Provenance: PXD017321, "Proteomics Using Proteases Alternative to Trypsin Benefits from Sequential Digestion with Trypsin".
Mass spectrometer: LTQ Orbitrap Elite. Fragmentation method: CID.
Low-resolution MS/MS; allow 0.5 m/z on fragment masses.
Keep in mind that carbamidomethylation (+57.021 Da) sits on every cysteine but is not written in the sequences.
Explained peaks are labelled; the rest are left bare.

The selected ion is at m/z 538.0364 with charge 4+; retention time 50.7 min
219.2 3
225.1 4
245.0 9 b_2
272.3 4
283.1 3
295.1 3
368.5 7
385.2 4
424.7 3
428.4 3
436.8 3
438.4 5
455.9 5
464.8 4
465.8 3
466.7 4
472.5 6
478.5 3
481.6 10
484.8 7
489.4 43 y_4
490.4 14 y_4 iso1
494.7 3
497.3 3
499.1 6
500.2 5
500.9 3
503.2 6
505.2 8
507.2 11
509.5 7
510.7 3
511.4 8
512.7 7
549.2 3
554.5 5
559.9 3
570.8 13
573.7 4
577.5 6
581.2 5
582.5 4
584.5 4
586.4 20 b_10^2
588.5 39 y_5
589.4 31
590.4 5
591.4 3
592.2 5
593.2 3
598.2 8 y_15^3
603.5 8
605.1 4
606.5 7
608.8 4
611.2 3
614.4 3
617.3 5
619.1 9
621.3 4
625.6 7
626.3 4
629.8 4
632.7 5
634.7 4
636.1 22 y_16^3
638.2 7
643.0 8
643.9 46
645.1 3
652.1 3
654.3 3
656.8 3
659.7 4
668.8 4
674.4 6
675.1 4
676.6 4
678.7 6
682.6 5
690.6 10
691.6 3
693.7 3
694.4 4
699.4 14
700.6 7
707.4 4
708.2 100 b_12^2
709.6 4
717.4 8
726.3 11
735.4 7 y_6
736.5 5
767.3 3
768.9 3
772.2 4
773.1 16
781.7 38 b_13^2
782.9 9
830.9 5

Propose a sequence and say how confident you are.
DEINKRTNAENEFVTIKK, 99%